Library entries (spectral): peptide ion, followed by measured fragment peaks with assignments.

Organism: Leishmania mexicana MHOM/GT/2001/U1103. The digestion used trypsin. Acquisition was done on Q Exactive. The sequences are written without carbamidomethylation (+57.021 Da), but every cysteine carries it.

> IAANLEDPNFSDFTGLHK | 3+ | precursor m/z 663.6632
- m/z:145.050, i:291
- m/z:147.113, i:182, label:y1
- m/z:157.134, i:704, label:a2
- m/z:175.120, i:162
- m/z:183.113, i:154
- m/z:185.129, i:953, label:b2
- m/z:186.087, i:583, label:AN internal
- m/z:200.139, i:372, label:NL-CO internal
- m/z:212.103, i:596, label:PN internal
- m/z:215.138, i:90, label:LE-CO internal
- m/z:228.134, i:244, label:NL internal
- m/z:233.165, i:654
- m/z:243.134, i:90, label:LE internal
- m/z:254.150, i:144
- m/z:256.165, i:45, label:b3
- m/z:257.125, i:430, label:AAN internal
- m/z:261.159, i:221
- m/z:266.163, i:285, label:y2-H2O
- m/z:284.172, i:747, label:y2
- m/z:299.172, i:176, label:ANL internal
- m/z:325.187, i:143
- m/z:358.161, i:101, label:LED internal
- m/z:359.172, i:158, label:PNF internal
- m/z:370.208, i:247, label:b4
- m/z:373.220, i:245
- m/z:438.274, i:89
- m/z:454.279, i:246, label:y4
- m/z:483.235, i:41
- m/z:555.327, i:393, label:y5
- m/z:561.232, i:39, label:PNFSD internal
- m/z:623.301, i:131, label:y11-NH3(2+)
- m/z:631.812, i:286, label:y11(2+)
- m/z:632.305, i:89
- m/z:702.393, i:488, label:y6
- m/z:727.367, i:106, label:b7
- m/z:784.469, i:186
- m/z:817.422, i:503, label:y7
- m/z:868.418, i:47
- m/z:886.445, i:43, label:y8-H2O
- m/z:904.453, i:999, label:y8
- m/z:965.463, i:272
- m/z:1051.519, i:421, label:y9
- m/z:1066.522, i:157
- m/z:1165.559, i:204, label:y10
- m/z:1245.584, i:169, label:y11-NH3
- m/z:1262.622, i:801, label:y11
- m/z:1377.670, i:91
- m/z:1378.656, i:42
P(correct): 0.99

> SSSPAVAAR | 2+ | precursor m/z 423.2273
- m/z:60.045, i:488, label:a1
- m/z:60.057, i:59
- m/z:70.066, i:999, label:imm(P)
- m/z:72.082, i:266, label:imm(V)
- m/z:74.061, i:192
- m/z:84.046, i:26
- m/z:84.081, i:246
- m/z:86.097, i:485
- m/z:102.056, i:103
- m/z:112.087, i:141, label:imm(R-NH3)
- m/z:115.087, i:101
- m/z:129.066, i:53
- m/z:129.103, i:237
- m/z:136.076, i:386
- m/z:141.102, i:176, label:PA-CO internal
- m/z:147.077, i:262, label:a2
- m/z:147.113, i:98
- m/z:157.061, i:412, label:b2-H2O
- m/z:157.098, i:130, label:SP-CO internal
- m/z:158.092, i:105, label:y1-NH3
- m/z:169.097, i:242, label:PA internal
- m/z:175.072, i:57, label:b2
- m/z:175.119, i:895, label:y1
- m/z:185.091, i:81, label:SP internal
- m/z:238.119, i:122
- m/z:241.129, i:385
- m/z:244.094, i:173, label:b3-H2O
- m/z:258.154, i:55
- m/z:292.680, i:544, label:y6(2+)
- m/z:317.194, i:244, label:y3
- m/z:363.236, i:28
- m/z:400.741, i:154
- m/z:415.232, i:30
- m/z:416.262, i:591, label:y4
- m/z:487.301, i:548, label:y5
- m/z:557.307, i:27
- m/z:584.352, i:749, label:y6
- m/z:587.352, i:439
- m/z:671.387, i:114, label:y7
P(correct): 0.99

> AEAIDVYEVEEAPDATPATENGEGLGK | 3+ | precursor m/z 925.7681
- m/z:201.087, i:277, label:b2
- m/z:201.123, i:18, label:ID-CO internal
- m/z:204.134, i:104, label:y2
- m/z:213.087, i:367, label:PD internal
- m/z:229.119, i:45, label:ID internal
- m/z:259.093, i:39, label:EE internal
- m/z:272.124, i:248, label:b3
- m/z:284.124, i:293, label:APD internal
- m/z:293.113, i:41, label:YE internal
- m/z:300.157, i:66, label:AID internal
- m/z:367.160, i:81
- m/z:374.244, i:103, label:y4
- m/z:385.171, i:138, label:PDAT internal
- m/z:392.183, i:37, label:VYE internal
- m/z:399.183, i:16
- m/z:429.199, i:38, label:EAID internal
- m/z:486.218, i:98
- m/z:500.233, i:101, label:b5
- m/z:527.758, i:57, label:y11-H2O(2+)
- m/z:536.769, i:256, label:y11(2+)
- m/z:560.303, i:77, label:y6
- m/z:599.301, i:95, label:b6
- m/z:602.360, i:39
- m/z:649.289, i:67
- m/z:650.271, i:38
- m/z:674.351, i:195, label:y7
- m/z:749.357, i:54
- m/z:756.867, i:132
- m/z:762.368, i:57, label:b7
- m/z:778.330, i:19
- m/z:803.381, i:118, label:y8
- m/z:820.376, i:57, label:y17-NH3(2+)
- m/z:869.393, i:18
- m/z:891.411, i:85, label:b8
- m/z:904.439, i:255, label:y9
- m/z:906.470, i:36
- m/z:961.507, i:73
- m/z:975.471, i:133, label:y10
- m/z:990.484, i:56, label:b9
- m/z:1054.528, i:68, label:y11-H2O
- m/z:1055.524, i:116
- m/z:1056.500, i:38
- m/z:1072.527, i:999, label:y11
- m/z:1119.535, i:56, label:b10
- m/z:1173.570, i:93, label:y12
- m/z:1439.684, i:36, label:y15-NH3
- m/z:1456.672, i:122, label:y15
- m/z:1457.686, i:132, label:y15 M+1
P(correct): 0.99